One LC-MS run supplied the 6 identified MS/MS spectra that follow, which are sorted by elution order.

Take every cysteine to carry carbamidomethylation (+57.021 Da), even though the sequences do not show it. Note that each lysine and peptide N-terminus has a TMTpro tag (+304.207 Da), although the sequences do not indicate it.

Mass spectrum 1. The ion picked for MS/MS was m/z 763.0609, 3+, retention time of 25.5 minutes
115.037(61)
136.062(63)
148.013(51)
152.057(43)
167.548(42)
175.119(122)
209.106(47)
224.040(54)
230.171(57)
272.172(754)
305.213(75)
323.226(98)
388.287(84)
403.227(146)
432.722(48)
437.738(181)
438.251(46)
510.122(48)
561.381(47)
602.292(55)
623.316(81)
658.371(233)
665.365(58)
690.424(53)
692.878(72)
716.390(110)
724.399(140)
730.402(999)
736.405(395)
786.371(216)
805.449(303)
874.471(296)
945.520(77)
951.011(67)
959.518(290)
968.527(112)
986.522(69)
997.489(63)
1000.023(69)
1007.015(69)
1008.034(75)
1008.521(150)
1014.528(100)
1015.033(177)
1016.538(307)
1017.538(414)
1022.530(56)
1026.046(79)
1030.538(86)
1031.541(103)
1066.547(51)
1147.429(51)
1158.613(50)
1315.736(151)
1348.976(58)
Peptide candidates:
- TRQDS[Phospho]PKPSGSGEPR 99%
Modifications: phosphorylation on S5
Formula: C80[13C]14H158N25[15N]4O34P
Explained intensity: 53%
Bond coverage: 7 of 14
What each peak is:
  730.402 precursor-H3PO4³⁺
  272.172 y2
  805.449 b4
  874.471 b5-H3PO4
  959.518 b13-H3PO4²⁺
  658.371 y10²⁺
  786.371 y8
  437.738 b5-H3PO4²⁺
  1315.736 y10
  1008.521 b13²⁺
  403.227 b4²⁺
  175.119 y1
  305.213 intact tag
  1008.034 b14-H3PO4²⁺
  692.878 y11-H3PO4²⁺
  602.292 y6
  690.424 b3

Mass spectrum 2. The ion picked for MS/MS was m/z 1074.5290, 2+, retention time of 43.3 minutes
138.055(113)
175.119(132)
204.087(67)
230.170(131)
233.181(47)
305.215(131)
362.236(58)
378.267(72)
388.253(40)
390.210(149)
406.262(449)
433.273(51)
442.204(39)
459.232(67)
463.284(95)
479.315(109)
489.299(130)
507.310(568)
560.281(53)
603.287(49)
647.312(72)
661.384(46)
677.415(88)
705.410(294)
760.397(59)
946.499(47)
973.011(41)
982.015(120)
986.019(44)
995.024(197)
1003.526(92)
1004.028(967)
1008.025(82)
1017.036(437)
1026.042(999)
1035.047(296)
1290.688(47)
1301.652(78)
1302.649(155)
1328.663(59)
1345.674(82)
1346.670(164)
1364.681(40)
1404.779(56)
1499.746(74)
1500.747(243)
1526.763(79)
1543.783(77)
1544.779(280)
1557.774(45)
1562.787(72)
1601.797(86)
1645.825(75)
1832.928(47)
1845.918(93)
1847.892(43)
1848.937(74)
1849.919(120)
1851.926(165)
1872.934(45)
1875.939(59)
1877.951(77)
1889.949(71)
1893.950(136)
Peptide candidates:
- TTPTPSTNSVLSTS[Phospho]TNR 95%
Modifications: phosphorylation on S14
Formula: C79[13C]7H148N23[15N]2O36P
Explained intensity: 29%
Bond coverage: 6 of 16
What each peak is:
  507.310 b2
  406.262 b1
  705.410 b4
  390.210 y3
  175.119 y1
  305.215 intact tag
  489.299 b2-H2O
  479.315 a2
  677.415 a4
  1345.674 y13-H3PO4
  1543.783 y15-H3PO4
  378.267 a1
  647.312 y6-H3PO4
  459.232 y4-H3PO4
  760.397 y7-H3PO4
  560.281 y5-H3PO4
  1290.688 b10
  946.499 y9-H3PO4

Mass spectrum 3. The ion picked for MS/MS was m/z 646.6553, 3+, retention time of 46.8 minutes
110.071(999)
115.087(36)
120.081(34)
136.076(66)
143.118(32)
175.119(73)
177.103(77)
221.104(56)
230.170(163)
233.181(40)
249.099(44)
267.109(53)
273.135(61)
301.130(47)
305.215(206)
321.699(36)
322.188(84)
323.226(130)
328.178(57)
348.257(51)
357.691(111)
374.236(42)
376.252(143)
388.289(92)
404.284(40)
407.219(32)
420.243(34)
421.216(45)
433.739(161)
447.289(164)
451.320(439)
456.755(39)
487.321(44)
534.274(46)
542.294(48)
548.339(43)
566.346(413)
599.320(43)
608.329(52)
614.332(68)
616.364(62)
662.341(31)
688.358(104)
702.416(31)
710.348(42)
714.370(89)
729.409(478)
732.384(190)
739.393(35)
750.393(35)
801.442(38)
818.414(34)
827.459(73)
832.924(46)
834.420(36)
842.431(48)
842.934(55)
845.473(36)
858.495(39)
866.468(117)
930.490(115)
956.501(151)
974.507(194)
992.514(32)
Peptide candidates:
- AATS[Phospho]DLEHYDK 95%
Modifications: phosphorylation on S4
Formula: C69[13C]14H131N16[15N]4O30P
Explained intensity: 60%
Bond coverage: 7 of 10
What each peak is:
  110.071 immonium H
  729.409 y3
  451.320 y1
  566.346 y2
  305.215 intact tag
  974.507 b7-H3PO4
  732.384 b5-H3PO4
  447.289 b2
  433.739 y4²⁺
  376.252 b1
  866.468 y4
  136.076 immonium Y
  273.135 int HY-CO
  267.109 int EH
  348.257 a1
  301.130 int HY
  249.099 int EH-H2O
  548.339 b3
  845.473 b6-H3PO4

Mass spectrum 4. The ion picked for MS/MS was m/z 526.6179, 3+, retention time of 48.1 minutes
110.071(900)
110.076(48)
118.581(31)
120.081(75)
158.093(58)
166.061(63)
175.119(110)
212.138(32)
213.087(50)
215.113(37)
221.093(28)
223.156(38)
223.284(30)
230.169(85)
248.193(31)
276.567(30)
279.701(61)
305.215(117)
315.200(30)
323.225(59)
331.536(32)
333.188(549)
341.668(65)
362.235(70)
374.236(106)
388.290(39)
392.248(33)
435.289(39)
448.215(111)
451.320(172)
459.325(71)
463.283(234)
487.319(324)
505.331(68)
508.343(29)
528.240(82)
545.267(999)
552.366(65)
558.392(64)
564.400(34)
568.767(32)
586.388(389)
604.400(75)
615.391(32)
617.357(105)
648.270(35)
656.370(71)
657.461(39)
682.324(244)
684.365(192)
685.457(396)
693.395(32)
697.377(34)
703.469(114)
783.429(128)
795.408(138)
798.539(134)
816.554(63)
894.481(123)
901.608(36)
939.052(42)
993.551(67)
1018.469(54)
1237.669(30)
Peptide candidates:
- S[Phospho]IVVIHPDTGR 99%
Modifications: phosphorylation on S1
Formula: C60[13C]7H114N17[15N]2O22P
Explained intensity: 69%
Bond coverage: 8 of 10
What each peak is:
  545.267 y5
  110.071 immonium H
  333.188 y3
  685.457 b4-H3PO4
  586.388 b3-H3PO4
  487.319 b2-H3PO4
  682.324 y6
  684.365 b3
  795.408 y7
  798.539 b5-H3PO4
  783.429 b4
  894.481 y8
  305.215 intact tag
  448.215 y4
  175.119 y1
  528.240 y5-NH3
  656.370 a3
  993.551 y9
  341.668 y6²⁺
  158.093 y1-NH3
  213.087 int PD
  215.113 y2-NH3

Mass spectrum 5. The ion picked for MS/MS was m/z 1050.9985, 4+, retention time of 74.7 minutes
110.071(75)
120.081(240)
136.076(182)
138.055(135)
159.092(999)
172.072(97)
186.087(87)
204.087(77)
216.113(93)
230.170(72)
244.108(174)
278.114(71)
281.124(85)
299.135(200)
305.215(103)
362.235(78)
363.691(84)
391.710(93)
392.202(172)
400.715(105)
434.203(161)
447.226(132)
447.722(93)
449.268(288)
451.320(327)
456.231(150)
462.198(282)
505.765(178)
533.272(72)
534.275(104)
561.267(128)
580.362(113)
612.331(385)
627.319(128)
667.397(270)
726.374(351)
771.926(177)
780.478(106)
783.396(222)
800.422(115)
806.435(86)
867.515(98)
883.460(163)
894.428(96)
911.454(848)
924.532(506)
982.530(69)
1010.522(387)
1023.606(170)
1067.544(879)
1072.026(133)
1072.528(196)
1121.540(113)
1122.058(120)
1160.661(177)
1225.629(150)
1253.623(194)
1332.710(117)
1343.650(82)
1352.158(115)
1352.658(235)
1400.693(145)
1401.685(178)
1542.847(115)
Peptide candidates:
- GSYNGQVGWFPSNYVTEEGDS[Phospho]PLGDHVGSLSEK 98%
Modifications: phosphorylation on S21
Formula: C170[13C]14H273N42[15N]4O64P
Explained intensity: 82%
Bond coverage: 20 of 32
What each peak is:
  159.092 immonium W
  1067.544 b8
  911.454 b6
  924.532 y6
  1010.522 b7
  612.331 b3
  726.374 b4
  451.320 y1
  449.268 b2
  462.198 int PSNY
  667.397 y3
  120.081 immonium F
  1352.658 y23-H3PO4²⁺ 13C
  783.396 b5
  299.135 int PSN
  1072.528 y18-H3PO4²⁺ 13C
  1253.623 b9
  136.076 immonium Y
  1401.685 b10 13C
  1160.661 y8
  771.926 y12²⁺
  244.108 int GW
  1023.606 y7
  883.460 a6
  1225.629 a9
  1400.693 b10
  1072.026 y18-H3PO4²⁺
  561.267 int PSNYV
  1332.710 y10
  1542.847 y12
  1352.158 y23-H3PO4²⁺
  580.362 y2
  780.478 y4
  305.215 intact tag
  867.515 y5
  172.072 int NG
  894.428 b6-NH3
  216.113 int GW-CO
  186.087 int GQ
  806.435 y13-H3PO4²⁺
  281.124 int PSN-H2O
  362.235 b1
  110.071 immonium H
  278.114 int YN
  982.530 a7

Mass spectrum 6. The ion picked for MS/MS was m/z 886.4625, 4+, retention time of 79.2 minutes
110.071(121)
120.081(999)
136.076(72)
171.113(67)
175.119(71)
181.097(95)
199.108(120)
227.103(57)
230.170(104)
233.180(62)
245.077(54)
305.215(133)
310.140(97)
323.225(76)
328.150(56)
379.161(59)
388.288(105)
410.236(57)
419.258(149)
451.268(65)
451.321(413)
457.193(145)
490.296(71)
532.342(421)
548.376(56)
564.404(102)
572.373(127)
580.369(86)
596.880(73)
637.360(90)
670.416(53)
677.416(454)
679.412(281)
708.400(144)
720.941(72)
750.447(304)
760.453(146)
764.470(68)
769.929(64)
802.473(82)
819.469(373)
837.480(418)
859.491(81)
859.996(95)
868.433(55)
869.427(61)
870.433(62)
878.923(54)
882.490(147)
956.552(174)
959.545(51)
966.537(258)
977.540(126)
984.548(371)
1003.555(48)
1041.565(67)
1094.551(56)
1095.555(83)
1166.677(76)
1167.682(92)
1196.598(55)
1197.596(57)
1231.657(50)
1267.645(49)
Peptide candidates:
- NLFASFPTEESSINYTFKT[Phospho]PEK 99%
Modifications: phosphorylation on T19
Formula: C141[13C]21H248N29[15N]6O50P
Explained intensity: 73%
Bond coverage: 10 of 21
What each peak is:
  120.081 immonium F
  677.416 y3
  532.342 b2
  837.480 b5
  451.321 y1
  819.469 b5-H2O
  984.548 b6
  750.447 b4
  679.412 b3
  966.537 b6-H2O
  956.552 a6
  419.258 b1
  760.453 y4-H3PO4
  457.193 int PTEE
  305.215 intact tag
  199.108 int PT
  310.140 int PTE-H2O
  859.996 y9-H3PO4²⁺ 13C
  181.097 int PT-H2O
  637.360 y5-NH3²⁺
  580.369 y2
  802.473 y8-H3PO4²⁺
  859.491 y9-H3PO4²⁺
  596.880 y5-H3PO4²⁺
  720.941 y7-H3PO4²⁺
  136.076 immonium Y
  171.113 int PT-CO
  769.929 y7²⁺
  379.161 int NYT
  227.103 int PE
  328.150 int PTE
  670.416 y6-H3PO4²⁺
  959.545 y11-H3PO4²⁺
Further peaks fit a co-eluting peptide: NAFACFDEEATGTIQEDYLR/3 at m/z 885.42, with y1 175.119, y3 451.268, b2 490.296, b4 708.400, b5 868.433, y9 1094.551

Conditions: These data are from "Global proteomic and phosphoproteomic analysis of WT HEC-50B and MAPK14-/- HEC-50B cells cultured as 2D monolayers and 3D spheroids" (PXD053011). Organism of origin: Homo sapiens. CSK lysis, reduction/alkylation, LysC/trypsin digestion, TMTpro 16plex labelling, pooling, high pH reversed-phase fractionation, Fe-NTA phosphopeptide enrichment; nanoLC on Aurora C18, 100 min gradient, Orbitrap Exploris 480 turboTMTpro, HCD. Recorded for this sample: strain: HEC-50B; material: cells; time: 12 days culture; extract: phosphopeptides (Fe-NTA enrichment); mixed conditions: wild type and MAPK14 knockout, 2D monolayer and 3D spheroid; fraction: 2. The enzyme used for digestion was trypsin. The spectra come from Orbitrap Exploris 480, and fragmentation was by HCD.